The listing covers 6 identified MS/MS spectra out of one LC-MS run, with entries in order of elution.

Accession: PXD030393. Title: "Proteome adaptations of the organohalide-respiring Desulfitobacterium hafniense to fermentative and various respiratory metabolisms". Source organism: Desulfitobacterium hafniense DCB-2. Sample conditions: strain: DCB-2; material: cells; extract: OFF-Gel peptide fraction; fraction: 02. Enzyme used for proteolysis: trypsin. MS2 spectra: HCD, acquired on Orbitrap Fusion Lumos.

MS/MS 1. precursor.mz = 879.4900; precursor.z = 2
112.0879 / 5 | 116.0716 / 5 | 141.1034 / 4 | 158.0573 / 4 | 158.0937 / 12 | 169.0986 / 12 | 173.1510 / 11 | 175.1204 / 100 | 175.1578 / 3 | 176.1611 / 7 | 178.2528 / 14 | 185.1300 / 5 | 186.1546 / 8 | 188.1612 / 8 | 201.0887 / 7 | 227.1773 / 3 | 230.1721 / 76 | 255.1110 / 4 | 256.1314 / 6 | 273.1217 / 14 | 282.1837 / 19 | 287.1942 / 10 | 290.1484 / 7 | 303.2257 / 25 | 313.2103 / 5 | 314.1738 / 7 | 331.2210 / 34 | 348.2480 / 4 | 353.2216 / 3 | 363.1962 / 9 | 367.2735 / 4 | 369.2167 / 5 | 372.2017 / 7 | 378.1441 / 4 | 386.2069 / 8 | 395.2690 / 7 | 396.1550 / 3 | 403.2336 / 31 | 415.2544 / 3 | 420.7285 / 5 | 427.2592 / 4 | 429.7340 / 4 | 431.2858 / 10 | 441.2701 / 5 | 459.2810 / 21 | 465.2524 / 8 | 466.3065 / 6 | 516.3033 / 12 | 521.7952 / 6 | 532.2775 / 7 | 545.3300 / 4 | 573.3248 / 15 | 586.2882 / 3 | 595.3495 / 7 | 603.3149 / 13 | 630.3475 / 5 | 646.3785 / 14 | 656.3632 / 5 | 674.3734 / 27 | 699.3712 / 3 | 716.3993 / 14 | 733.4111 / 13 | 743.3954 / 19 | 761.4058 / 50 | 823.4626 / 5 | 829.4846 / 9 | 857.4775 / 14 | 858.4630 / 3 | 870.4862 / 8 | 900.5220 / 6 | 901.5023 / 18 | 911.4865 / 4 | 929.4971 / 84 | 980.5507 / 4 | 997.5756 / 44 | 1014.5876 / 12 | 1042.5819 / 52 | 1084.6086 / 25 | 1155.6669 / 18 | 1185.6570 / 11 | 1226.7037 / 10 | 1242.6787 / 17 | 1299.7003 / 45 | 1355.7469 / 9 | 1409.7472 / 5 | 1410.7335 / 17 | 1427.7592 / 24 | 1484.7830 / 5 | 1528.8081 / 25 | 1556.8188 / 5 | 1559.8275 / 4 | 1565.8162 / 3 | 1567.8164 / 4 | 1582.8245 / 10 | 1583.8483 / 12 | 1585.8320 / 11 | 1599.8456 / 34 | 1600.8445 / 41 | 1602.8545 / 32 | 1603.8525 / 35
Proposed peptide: (+229.16)-TQGGTSPALLAELDR
Estimated probability: 99%
Precursor error: +7.5 ppm | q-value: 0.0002
Identified fragments: 175.1204 [y1], 929.4971 [b8], 230.1721 [whole tag], 1042.5819 [b9], 761.4058 [b6], 1299.7003 [y13], 997.5756 [y9], 331.2210 [b1], 403.2336 [y3], 674.3734 [b5], 1084.6086 [y10], 303.2257 [a1], 1427.7592 [y14], 459.2810 [b2], 282.1837 [int PAL], 743.3954 [b6-H2O], 1155.6669 [b10], 901.5023 [a8], 1410.7335 [y14-NH3], 1242.6787 [y12], 573.3248 [b4], 646.3785 [a5], 273.1217 [y2-NH3], 716.3993 [y6], 733.4111 [a6], 603.3149 [y5], 169.0986 [int PA], 1014.5876 [a9], 516.3033 [b3], 1583.8483 [b14], 158.0937 [y1-NH3], 1185.6570 [y11], 1226.7037 [b11], 431.2858 [a2], 1355.7469 [b12], 829.4846 [y7], 870.4862 [parent-H2O++], 386.2069 [y3-NH3], 532.2775 [y4], 201.0887 [int AE], 395.2690 [int PALL], 314.1738 [int LAE], 595.3495 [int PALLAE], 290.1484 [y2], 256.1314 [int SPA], 466.3065 [int PALLA], 900.5220 [y8], 1409.7472 [y14-H2O], 185.1300 [int AL], 656.3632 [b5-H2O], 369.2167 [int SPAL], 441.2701 [b2-H2O], 112.0879 [R-NH3 immonium], 545.3300 [a4], 980.5507 [y9-NH3], 911.4865 [b8-H2O], 141.1034 [int PA-CO], 427.2592 [int LLAE], 227.1773 [int LL], 858.4630 [b7], 586.2882 [y5-NH3], 699.3712 [y6-NH3]

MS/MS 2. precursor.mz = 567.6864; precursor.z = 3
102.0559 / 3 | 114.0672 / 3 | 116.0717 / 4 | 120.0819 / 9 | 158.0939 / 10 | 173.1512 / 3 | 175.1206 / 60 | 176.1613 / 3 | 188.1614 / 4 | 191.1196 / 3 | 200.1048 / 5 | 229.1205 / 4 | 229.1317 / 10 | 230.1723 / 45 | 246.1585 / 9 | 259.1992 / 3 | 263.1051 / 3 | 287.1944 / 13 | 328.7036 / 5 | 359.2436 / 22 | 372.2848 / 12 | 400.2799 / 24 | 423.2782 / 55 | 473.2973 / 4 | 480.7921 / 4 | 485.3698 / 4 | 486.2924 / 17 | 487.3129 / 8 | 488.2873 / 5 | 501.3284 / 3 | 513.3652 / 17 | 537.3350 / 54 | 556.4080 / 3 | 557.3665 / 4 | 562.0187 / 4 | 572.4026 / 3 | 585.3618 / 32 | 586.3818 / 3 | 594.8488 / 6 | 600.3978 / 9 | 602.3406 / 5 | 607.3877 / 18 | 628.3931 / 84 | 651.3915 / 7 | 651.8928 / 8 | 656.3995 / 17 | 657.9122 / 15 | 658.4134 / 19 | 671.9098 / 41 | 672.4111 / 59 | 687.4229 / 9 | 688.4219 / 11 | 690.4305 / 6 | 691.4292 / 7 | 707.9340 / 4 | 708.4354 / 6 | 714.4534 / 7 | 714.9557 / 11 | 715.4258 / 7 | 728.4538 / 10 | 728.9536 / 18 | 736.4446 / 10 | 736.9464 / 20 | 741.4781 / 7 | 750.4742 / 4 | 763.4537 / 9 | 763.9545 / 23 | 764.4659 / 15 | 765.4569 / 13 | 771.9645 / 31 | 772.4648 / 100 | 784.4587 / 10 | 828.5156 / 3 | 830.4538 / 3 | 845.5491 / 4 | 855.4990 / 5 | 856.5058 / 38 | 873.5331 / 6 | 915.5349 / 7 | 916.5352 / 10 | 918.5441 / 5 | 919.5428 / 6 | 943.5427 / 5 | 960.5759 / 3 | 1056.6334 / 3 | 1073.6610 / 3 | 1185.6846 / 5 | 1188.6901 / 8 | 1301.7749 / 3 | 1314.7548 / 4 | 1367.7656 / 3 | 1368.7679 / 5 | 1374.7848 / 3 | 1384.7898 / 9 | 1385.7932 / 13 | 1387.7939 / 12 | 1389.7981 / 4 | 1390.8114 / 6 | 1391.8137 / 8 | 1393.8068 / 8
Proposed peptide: (+229.16)-GLLDLDK(+229.16)EIAR
Estimated probability: 99%
Precursor error: +8.0 ppm | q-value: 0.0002
Identified fragments: 628.3931 [b4], 175.1206 [y1], 672.4111 [b8++ isotope], 423.2782 [y5++], 537.3350 [y7++], 230.1723 [whole tag], 671.9098 [b8++], 856.5058 [b6], 400.2799 [b2], 359.2436 [y3], 607.3877 [b7++], 728.9536 [b9++ isotope], 513.3652 [b3], 287.1944 [b1], 372.2848 [a2], 158.0939 [y1-NH3], 728.4538 [b9++], 229.1317 [y2-NH3], 600.3978 [a4], 246.1585 [y2], 1188.6901 [y8], 487.3129 [int K(+229.16)E], 651.8928 [y9++ isotope], 715.4258 [int LDK(+229.16)E], 741.4781 [b5], 651.3915 [y9++], 708.4354 [y10++ isotope], 594.8488 [y8++], 488.2873 [y4], 602.3406 [int DK(+229.16)E], 943.5427 [y6-NH3], 480.7921 [y6++], 473.2973 [int DK(+229.16)], 845.5491 [y5], 707.9340 [y10++], 485.3698 [a3], 229.1205 [int LD], 259.1992 [a1], 828.5156 [y5-NH3], 586.3818 [int LDK(+229.16)], 960.5759 [y6], 1056.6334 [y7-NH3], 1301.7749 [y9], 102.0559 [E immonium], 1073.6610 [y7]

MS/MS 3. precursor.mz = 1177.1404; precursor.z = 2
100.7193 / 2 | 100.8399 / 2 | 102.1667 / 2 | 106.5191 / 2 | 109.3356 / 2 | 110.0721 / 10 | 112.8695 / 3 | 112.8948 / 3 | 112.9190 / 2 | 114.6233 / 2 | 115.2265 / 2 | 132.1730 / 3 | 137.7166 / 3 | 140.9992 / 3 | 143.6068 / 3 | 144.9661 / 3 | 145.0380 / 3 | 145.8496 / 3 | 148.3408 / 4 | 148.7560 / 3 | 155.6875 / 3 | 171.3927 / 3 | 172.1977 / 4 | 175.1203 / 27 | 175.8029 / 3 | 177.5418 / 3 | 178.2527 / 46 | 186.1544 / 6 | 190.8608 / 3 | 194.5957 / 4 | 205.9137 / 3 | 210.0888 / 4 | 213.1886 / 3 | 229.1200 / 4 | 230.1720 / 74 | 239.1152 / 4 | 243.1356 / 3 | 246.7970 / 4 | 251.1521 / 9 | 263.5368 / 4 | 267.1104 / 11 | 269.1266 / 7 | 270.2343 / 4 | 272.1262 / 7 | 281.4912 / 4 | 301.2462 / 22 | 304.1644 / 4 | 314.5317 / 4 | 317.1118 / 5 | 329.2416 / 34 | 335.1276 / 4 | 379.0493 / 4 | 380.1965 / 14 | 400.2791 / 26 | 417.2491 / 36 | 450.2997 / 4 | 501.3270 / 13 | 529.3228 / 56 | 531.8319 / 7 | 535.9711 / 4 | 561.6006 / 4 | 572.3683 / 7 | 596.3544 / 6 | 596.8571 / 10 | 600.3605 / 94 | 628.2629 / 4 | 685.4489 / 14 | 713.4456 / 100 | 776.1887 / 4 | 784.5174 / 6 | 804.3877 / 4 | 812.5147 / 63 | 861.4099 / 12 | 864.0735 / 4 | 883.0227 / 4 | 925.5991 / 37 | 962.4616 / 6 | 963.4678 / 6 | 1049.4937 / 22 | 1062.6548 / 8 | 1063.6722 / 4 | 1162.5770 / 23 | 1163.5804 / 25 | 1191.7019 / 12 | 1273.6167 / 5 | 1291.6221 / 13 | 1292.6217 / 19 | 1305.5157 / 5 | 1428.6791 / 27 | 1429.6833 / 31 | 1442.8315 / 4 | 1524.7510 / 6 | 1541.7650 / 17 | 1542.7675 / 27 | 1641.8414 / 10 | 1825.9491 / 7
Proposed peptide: (+229.16)-VAEALVLHEISTGASNDLER
Estimated probability: 99%
Precursor error: +7.4 ppm | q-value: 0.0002
Identified fragments: 713.4456 [b5], 600.3605 [b4], 230.1720 [whole tag], 812.5147 [b6], 529.3228 [b3], 925.5991 [b7], 417.2491 [y3], 329.2416 [b1], 1429.6833 [y13 isotope], 175.1203 [y1], 1428.6791 [y13], 1542.7675 [y14 isotope], 400.2791 [b2], 1163.5804 [y11 isotope], 1162.5770 [y11], 301.2462 [a1], 1049.4937 [y10], 1292.6217 [y12 isotope], 1541.7650 [y14], 685.4489 [a5], 380.1965 [int LHE], 501.3270 [a3], 1291.6221 [y12], 1191.7019 [b9], 861.4099 [y8], 267.1104 [int HE], 110.0721 [H immonium], 251.1521 [int LH], 1062.6548 [b8], 572.3683 [a4], 272.1262 [int AEA], 784.5174 [a6], 963.4678 [y9 isotope], 962.4616 [y9], 1524.7510 [y14-NH3], 317.1118 [int SND], 1273.6167 [y12-H2O], 804.3877 [y7], 229.1200 [int DL], 239.1152 [int HE-CO], 304.1644 [y2], 243.1356 [int EI]

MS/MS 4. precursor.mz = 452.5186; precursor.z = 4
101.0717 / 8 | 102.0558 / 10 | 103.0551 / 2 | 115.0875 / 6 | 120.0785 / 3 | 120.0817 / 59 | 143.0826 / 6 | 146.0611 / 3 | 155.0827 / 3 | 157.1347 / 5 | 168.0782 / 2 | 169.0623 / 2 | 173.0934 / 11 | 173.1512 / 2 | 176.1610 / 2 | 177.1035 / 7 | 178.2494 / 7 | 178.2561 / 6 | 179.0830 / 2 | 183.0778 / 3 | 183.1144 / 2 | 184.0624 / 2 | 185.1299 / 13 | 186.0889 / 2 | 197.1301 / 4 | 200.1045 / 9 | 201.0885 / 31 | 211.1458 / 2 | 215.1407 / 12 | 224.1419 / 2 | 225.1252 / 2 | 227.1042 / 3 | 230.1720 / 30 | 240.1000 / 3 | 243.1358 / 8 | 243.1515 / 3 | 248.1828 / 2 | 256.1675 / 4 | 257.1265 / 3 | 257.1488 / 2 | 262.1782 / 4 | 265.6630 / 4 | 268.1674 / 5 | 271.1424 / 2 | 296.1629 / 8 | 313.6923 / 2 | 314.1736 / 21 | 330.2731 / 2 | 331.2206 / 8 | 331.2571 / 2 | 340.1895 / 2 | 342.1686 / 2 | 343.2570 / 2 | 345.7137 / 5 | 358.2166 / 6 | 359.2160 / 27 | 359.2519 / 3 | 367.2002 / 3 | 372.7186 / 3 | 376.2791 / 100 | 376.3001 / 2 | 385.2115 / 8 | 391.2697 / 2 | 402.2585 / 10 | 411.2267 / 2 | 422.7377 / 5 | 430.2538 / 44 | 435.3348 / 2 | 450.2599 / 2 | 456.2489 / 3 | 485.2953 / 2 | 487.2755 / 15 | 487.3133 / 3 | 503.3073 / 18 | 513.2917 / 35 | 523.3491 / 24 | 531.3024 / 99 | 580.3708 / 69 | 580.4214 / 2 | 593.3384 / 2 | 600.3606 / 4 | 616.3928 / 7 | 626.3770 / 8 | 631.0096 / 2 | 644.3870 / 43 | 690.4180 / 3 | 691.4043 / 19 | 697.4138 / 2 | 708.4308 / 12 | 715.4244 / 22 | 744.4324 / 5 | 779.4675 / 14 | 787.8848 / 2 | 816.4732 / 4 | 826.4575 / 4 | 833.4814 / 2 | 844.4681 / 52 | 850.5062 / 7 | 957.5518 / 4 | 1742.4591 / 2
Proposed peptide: (+229.16)-EATIAELAAQGFK(+229.16)
Estimated probability: 99%
Precursor error: +8.8 ppm | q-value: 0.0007
Identified fragments: 376.2791 [y1], 531.3024 [b3], 580.3708 [y3], 120.0817 [F immonium], 844.4681 [b6], 430.2538 [b2], 644.3870 [b4], 513.2917 [b3-H2O], 201.0885 [int AE], 230.1720 [whole tag], 359.2160 [b1], 523.3491 [y2], 715.4244 [b5], 314.1736 [int IAE], 691.4043 [y4-NH3], 503.3073 [a3], 779.4675 [y5], 185.1299 [int IA], 708.4308 [y4], 215.1407 [int TI], 173.0934 [int AT], 102.0558 [E immonium], 402.2585 [a2], 200.1045 [int AQ], 626.3770 [b4-H2O], 243.1358 [int EL], 296.1629 [int IAE-H2O], 331.2206 [a1], 101.0717 [Q immonium], 385.2115 [int AELA], 850.5062 [y6], 616.3928 [a4], 115.0875 [int AA-CO], 143.0826 [int AA], 157.1347 [int IA-CO], 256.1675 [int LAA], 826.4575 [b6-H2O], 197.1301 [int TI-H2O], 262.1782 [y2++], 957.5518 [b7], 816.4732 [a6], 155.0827 [int AT-H2O], 257.1265 [int AQG], 183.0778 [int AE-H2O], 690.4180 [y4-H2O], 359.2519 [y1-NH3], 225.1252 [int EL-H2O], 271.1424 [int AAQ], 697.4138 [b5-H2O], 186.0889 [int QG], 833.4814 [y6-NH3]

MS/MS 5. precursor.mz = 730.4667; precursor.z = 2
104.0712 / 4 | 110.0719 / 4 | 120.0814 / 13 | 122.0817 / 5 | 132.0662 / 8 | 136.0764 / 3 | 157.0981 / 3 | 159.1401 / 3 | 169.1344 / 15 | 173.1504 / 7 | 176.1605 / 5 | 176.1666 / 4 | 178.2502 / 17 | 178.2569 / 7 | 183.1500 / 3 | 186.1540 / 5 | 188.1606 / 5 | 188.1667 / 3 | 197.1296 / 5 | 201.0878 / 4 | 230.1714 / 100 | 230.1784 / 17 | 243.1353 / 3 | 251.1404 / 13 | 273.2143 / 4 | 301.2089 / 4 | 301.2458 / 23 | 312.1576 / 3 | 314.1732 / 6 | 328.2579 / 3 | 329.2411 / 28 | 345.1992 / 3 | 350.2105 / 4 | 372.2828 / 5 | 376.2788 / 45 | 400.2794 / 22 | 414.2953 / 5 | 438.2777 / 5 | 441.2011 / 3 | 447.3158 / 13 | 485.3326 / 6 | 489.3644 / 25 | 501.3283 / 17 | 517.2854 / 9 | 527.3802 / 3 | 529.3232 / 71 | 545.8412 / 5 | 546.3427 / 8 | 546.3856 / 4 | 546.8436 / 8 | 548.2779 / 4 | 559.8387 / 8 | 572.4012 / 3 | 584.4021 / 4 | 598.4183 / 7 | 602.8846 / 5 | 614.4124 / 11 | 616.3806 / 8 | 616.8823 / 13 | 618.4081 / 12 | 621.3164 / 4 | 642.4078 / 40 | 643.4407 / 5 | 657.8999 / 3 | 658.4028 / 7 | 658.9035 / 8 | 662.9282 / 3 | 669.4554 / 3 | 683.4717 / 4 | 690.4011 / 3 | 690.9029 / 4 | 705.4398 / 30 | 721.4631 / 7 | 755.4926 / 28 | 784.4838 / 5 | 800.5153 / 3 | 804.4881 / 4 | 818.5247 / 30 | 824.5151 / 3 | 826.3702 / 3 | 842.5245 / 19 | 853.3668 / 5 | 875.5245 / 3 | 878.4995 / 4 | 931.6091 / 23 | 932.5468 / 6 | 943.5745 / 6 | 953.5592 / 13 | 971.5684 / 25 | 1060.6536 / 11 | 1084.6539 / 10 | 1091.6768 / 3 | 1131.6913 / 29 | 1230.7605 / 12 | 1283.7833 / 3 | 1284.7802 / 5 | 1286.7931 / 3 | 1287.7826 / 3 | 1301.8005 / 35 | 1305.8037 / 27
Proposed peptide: (+229.16)-VAEILSEIK(+229.16)
Estimated probability: 99%
Precursor error: +8.6 ppm | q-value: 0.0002
Identified fragments: 230.1714 [whole tag], 529.3232 [b3], 376.2788 [y1], 642.4078 [b4], 705.4398 [y4], 818.5247 [y5], 1131.6913 [y8], 755.4926 [b5], 329.2411 [b1], 489.3644 [y2], 971.5684 [b7], 301.2458 [a1], 931.6091 [y6], 400.2794 [b2], 842.5245 [b6], 501.3283 [a3], 953.5592 [b7-H2O], 618.4081 [y3], 1060.6536 [y7], 614.4124 [a4], 1084.6539 [b8], 721.4631 [parent-H2O++], 943.5745 [a7], 314.1732 [int AEI], 372.2828 [a2], 201.0878 [int AE], 824.5151 [b6-H2O], 800.5153 [y5-H2O], 243.1353 [int EI]

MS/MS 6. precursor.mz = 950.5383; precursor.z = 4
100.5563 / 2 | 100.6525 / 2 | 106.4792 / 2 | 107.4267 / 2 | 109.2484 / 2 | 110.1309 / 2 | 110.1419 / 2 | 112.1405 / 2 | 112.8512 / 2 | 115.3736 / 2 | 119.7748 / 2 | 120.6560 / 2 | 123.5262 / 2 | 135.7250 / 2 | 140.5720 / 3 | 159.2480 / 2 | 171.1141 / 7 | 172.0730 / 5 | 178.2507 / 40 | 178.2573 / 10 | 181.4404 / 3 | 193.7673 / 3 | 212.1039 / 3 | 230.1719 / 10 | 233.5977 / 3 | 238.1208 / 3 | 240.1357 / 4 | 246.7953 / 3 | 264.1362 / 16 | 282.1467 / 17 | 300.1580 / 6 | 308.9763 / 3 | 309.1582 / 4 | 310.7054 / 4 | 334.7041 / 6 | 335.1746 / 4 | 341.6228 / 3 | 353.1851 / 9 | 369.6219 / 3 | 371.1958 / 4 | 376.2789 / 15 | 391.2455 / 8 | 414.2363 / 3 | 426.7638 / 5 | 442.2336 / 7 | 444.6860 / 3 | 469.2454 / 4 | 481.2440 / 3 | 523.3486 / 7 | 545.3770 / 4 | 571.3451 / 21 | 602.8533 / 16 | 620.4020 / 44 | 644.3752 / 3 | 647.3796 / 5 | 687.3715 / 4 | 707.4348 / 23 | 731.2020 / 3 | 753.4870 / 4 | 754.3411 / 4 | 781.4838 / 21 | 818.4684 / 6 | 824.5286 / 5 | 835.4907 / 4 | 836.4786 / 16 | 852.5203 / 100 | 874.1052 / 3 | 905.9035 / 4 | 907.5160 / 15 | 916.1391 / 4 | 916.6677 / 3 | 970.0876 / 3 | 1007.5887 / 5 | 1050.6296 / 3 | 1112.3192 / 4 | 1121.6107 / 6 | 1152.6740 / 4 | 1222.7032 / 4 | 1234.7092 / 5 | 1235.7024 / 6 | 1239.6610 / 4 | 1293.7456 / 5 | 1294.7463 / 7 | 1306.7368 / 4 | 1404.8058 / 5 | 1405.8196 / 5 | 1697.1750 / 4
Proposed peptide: (+229.16)-LNNPLAPTTAAVSVGATATASTGVVAIDVAESPFK(+229.16)
Estimated probability: 90%
Precursor error: +11.1 ppm | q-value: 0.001
Identified fragments: 852.5203 [b6], 620.4020 [y3], 707.4348 [y4], 571.3451 [b3], 781.4838 [b5], 282.1467 [int PTT-H2O], 836.4786 [y5], 907.5160 [y6], 376.2789 [y1], 230.1719 [whole tag], 523.3486 [y2], 442.2336 [int PTTAA], 171.1141 [int AV], 1235.7024 [y9 isotope], 300.1580 [int PTT], 1121.6107 [y8], 818.4684 [y5-H2O], 1405.8196 [y11 isotope], 824.5286 [a6], 1404.8058 [y11], 1234.7092 [y9], 1293.7456 [b11], 835.4907 [b6-NH3], 753.4870 [a5], 1222.7032 [b10], 310.7054 [y3++], 371.1958 [int APTT], 212.1039 [int NP], 1050.6296 [b8]